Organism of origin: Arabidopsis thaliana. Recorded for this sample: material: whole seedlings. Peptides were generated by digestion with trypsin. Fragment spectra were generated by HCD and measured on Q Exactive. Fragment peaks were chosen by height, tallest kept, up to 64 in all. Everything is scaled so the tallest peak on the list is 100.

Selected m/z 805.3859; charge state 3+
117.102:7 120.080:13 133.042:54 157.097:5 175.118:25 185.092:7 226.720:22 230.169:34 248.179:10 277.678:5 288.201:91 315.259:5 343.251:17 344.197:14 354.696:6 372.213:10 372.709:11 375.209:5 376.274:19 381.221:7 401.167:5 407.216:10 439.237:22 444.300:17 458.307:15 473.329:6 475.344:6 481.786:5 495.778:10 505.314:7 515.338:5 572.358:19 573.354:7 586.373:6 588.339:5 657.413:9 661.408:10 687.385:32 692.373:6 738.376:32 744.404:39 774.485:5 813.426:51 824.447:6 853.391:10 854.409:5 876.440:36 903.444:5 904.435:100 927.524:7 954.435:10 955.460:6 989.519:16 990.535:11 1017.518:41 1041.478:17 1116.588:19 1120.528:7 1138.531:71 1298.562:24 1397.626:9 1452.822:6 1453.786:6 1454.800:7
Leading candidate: [+229.1629]-LTQDGC[+57.0215]IVC[+57.0215]PSTDSTFDLR
Certainty: high
PTMs: a TMT 6/10/11-plex tag on the N-terminus, carbamidomethylation on C6 and carbamidomethylation on C9
Molecular formula: C98[13C]4H165N26[15N]O36S2
Theoretical neutral mass: 2413.1457 Da
Explained intensity: 68%
Cleavages seen: 13 of 18
Order not shown by the fragments: S11-D13, S14-D17
What each peak is: immonium F = 120.080; immonium C(cam) = 133.042; internal PS-CO = 157.097; y_1+ = 175.118; internal PS = 185.092; intact tag = 230.169; y_2+ = 288.201; a_1+ = 315.259; b_1+ = 343.251; internal PSTD = 401.167; b_2+ = 444.300; b_3+ = 572.358; b_3+ isotope = 573.354; b_4+ = 687.385; y_6+ = 738.376; b_5+ = 744.404; a_6+ = 876.440; b_6+ = 904.435; a_7+ = 989.519; a_7+ isotope = 990.535; b_7+ = 1017.518; y_9+ = 1041.478; b_8+ = 1116.588; y_10-H2O+ = 1120.528; y_10+ = 1138.531; y_11+ = 1298.562; y_12+ = 1397.626